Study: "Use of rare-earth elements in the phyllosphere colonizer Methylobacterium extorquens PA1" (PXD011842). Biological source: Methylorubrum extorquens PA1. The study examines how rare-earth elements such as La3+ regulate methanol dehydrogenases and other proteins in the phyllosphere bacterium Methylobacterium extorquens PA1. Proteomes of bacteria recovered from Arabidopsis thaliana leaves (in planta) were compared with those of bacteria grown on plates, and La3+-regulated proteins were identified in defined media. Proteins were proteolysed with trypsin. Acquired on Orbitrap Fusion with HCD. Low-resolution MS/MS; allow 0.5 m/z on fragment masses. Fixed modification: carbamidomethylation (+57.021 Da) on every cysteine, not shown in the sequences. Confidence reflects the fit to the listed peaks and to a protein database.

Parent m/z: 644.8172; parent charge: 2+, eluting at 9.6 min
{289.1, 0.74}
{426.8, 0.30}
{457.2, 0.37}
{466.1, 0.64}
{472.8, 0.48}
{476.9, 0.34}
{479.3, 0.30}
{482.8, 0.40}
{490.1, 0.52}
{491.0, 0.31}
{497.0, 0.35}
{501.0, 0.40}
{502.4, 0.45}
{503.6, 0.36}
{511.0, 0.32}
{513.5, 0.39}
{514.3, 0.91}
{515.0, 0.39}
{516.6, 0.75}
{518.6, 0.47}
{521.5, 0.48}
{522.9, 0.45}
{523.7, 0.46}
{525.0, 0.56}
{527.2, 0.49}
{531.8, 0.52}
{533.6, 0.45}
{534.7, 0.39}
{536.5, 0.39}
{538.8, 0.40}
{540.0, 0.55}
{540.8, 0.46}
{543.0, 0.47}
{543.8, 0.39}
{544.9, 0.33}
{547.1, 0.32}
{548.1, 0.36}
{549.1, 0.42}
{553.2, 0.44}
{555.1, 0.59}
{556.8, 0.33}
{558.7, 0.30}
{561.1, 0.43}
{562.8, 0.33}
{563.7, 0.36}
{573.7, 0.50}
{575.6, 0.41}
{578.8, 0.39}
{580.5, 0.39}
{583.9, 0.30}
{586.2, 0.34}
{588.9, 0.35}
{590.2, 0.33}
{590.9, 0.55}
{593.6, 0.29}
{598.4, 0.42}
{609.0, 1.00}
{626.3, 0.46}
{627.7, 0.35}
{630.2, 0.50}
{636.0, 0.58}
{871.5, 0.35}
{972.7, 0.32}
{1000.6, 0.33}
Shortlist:
1) SREEQAVAEGGR	strong, 85%
Monoisotopic mass: 1287.6167 Da
Mass error: +2.4 ppm
Cleavages seen: 3 of 11
Protein match: Methionine aminopeptidase (map, A0A1S1P462)
Taxon: Methylorubrum extorquens
Fragment ions: y3 = 289.1; p-H2O^2 = 636.0; b5 = 630.2; b8 = 871.5; b9 = 1000.6